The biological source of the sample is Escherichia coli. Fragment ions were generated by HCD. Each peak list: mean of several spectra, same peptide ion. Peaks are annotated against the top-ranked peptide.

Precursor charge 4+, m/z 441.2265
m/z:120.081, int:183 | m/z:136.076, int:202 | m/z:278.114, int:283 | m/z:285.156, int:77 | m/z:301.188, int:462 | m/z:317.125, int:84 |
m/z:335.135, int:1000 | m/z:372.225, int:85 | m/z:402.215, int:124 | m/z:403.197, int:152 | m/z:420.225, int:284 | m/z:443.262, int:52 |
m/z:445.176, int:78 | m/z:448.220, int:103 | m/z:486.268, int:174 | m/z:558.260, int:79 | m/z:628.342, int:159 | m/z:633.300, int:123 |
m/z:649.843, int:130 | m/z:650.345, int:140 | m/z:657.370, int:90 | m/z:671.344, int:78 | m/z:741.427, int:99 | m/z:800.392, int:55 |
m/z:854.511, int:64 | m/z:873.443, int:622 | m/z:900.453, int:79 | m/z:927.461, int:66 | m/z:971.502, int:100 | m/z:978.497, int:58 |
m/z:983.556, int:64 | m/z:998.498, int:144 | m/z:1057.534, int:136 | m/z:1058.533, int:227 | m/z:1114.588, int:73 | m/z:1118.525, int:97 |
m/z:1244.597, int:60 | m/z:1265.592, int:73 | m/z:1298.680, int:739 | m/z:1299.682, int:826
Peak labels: 301.188 [y3 +PGK]; 372.225 [y4 +A]; 443.262 [y5 +A]; 628.342 [y7 +GQ]; 741.427 [y8 +L]; 854.511 [y9 +I]; 983.556 [y10 +E]; 278.114 [b2 +YN]; 335.135 [b3 +G]; 448.220 [b4 +L]; 317.125 [b3-H2O]; 420.225 [a4]; 285.156 [int. NGL]; 136.076 [Imm-Y]
Peptide call: YNGLPSM(+15.99)EILGQAAPGK (prob. 98%)
Formula: C77H124N20O25S | Theoretical neutral mass: 1760.8767 Da | Explained intensity: 39% | Bond coverage: 10 of 16 | From protein: Multidrug efflux pump subunit AcrB (acrB, P31224)